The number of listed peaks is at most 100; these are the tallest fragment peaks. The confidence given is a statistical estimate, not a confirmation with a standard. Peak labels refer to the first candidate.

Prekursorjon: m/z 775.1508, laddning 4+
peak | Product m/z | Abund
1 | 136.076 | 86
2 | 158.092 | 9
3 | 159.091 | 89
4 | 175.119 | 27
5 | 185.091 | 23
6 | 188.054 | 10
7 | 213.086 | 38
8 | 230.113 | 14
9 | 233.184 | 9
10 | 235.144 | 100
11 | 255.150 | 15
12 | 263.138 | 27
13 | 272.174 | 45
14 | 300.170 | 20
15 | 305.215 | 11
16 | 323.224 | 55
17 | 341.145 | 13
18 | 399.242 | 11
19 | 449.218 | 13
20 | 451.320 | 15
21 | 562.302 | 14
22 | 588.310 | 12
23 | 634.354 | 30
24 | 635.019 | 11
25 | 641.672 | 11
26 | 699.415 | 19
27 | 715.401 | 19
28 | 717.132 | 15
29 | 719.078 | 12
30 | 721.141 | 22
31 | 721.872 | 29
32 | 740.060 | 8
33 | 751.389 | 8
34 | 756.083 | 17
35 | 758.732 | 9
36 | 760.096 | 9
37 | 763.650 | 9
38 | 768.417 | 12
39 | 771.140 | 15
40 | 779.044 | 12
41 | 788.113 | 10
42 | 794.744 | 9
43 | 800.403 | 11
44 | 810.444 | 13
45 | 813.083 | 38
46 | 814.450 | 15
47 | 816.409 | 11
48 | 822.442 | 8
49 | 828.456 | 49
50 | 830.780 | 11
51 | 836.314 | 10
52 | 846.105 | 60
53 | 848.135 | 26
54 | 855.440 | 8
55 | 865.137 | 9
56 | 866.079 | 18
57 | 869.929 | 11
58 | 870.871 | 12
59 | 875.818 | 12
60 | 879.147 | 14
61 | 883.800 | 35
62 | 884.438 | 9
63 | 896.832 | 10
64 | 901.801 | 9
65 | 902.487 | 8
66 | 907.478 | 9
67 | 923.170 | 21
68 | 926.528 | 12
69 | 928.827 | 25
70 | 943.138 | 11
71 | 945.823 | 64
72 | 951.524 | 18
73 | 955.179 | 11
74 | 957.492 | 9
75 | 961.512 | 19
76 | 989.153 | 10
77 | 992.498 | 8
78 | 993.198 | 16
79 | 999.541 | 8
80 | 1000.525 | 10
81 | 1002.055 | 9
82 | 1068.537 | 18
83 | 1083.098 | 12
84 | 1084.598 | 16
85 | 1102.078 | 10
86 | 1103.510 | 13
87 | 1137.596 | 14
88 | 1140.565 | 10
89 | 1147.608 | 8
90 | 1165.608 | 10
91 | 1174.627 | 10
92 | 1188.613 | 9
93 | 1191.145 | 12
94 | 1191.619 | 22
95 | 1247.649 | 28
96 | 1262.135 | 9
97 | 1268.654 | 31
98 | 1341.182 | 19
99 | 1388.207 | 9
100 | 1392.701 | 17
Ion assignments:
mz,ion
175.119,y1+
699.415,y6+
828.456,y7+
1103.510,y9+
768.417,y10++
951.524,y13++
1137.596,y16++
758.732,y16+++
813.083,y17+++
1268.654,y18++
846.105,y18+++
883.800,y19+++
945.823,y20+++
263.138,b2+
449.218,b3+
562.302,b4+
800.403,b16+++
158.092,y1-NH3+
810.444,y7-H2O+
1000.525,y14-NH3++
235.144,a2+
272.174,internal WL-CO
300.170,internal WL
136.076,Imm-Y
159.091,Imm-W
305.215,cleaved tag
Interpretation: YVWLVYEQDRPLK(+304.21)C(+57.02)DEPILSNR (prob. 90%)
Monoisotopic mass: 3096.6027 Da
Matched intensity: 44%
Backbone bonds with an ion: 11 of 21
From protein: Phosphatidylethanolamine-binding protein 1 (PEBP1, P30086)
Residues: 120-141
Neutral mass: 3096.574 Da

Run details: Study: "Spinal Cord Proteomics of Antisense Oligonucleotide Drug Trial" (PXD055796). The sample originates from Homo sapiens. Sample conditions: run type: fraction series; material: spinal cord tissue; extract: high-pH reversed-phase peptide fraction; fraction: 87. The peptides come from proteins digested with trypsin. These are HCD spectra acquired on Orbitrap Astral.